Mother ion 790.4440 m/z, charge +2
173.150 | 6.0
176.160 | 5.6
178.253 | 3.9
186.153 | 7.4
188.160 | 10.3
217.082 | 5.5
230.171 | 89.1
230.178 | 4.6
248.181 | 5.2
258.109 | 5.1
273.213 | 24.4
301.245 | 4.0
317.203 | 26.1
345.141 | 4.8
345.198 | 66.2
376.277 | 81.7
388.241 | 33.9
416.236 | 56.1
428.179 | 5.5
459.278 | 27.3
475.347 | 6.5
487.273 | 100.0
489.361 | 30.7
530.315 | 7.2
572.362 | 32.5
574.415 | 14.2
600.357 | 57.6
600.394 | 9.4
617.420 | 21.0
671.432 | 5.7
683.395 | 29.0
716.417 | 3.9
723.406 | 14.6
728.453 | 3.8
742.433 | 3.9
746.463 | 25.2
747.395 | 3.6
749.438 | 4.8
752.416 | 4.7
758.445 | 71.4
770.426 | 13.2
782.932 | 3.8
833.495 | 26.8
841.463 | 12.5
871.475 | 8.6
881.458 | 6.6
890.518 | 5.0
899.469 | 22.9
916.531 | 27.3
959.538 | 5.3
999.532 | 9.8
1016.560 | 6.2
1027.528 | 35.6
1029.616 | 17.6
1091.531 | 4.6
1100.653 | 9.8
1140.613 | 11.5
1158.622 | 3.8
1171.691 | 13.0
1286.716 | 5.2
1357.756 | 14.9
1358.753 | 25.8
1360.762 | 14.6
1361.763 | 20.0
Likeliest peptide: [+229.1629]-DAALM[+15.9949]SEQIK[+229.1629] (0.99)
Monoisotopic mass: 1578.8693 Da
Precursor error: +2.6 ppm
Backbone bonds with an ion: 9 of 9
Organism: Desulfitobacterium hafniense
Observed mass: 1578.873 Da
Residues whose order the peaks leave open: none
Peak assignments: y1+ (376.28), y2+ (489.36), y3+ (617.42), y4+ (746.46), y5+ (833.50), b1+ (345.20), b2+ (416.24), b3+ (487.27), b4+ (600.36), b5+ (747.40), b8+ (1091.53), y3-NH3+ (600.39), y4-H2O+ (728.45), y6-CH4SO+ (916.53), y7-CH4SO+ (1029.62), y8-CH4SO+ (1100.65), y9-CH4SO+ (1171.69), b5-CH4SO+ (683.40), b6-CH4SO+ (770.43), b7-CH4SO+ (899.47), b8-CH4SO+ (1027.53), b9-CH4SO+ (1140.61), a1+ (317.20), a2+ (388.24), a3+ (459.28), a4+ (572.36), prec-CH4SO++ (758.45), int SE (217.08), int EQ (258.11), int SEQ (345.14), intact tag (230.17)

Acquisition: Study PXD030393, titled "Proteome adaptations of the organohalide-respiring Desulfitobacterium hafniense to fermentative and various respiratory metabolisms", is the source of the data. The sample analysed here came from Desulfitobacterium hafniense DCB-2. Recorded for this sample: strain: DCB-2; material: cells; extract: OFF-Gel peptide fraction; fraction: 01. Proteins were cut into peptides with trypsin. Recorded with HCD fragmentation (instrument: Orbitrap Fusion Lumos).